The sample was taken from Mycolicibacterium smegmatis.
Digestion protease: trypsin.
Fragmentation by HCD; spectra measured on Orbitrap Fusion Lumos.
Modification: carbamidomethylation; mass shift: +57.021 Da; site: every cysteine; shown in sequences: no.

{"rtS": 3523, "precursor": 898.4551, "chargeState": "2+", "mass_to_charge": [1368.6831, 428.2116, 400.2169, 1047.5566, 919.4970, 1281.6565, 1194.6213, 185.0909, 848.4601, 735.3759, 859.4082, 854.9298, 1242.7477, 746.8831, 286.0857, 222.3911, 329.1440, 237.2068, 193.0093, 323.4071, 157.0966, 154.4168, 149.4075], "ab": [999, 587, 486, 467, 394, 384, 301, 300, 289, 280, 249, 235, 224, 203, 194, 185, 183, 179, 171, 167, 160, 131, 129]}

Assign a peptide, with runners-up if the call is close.
SPSGVSSFQALTMSLAGR, probability 99%

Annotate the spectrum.
* 157.0966 = a_2
* 185.0909 = b_2
* 329.1440 = b_4
* 400.2169 = a_5
* 428.2116 = b_5
* 735.3759 = y_7
* 848.4601 = y_8
* 854.9298 = y_17(2+)
* 919.4970 = y_9
* 1047.5566 = y_10
* 1194.6213 = y_11
* 1281.6565 = y_12
* 1368.6831 = y_13

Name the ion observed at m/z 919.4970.
Ion y_9 is the peak at m/z 919.4970: the last 9 residues (ALTMSLAGR), charge 1+.

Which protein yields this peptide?
Amino acid carrier protein (MSMEG_1052, A0QRB1), residues 53 to 70.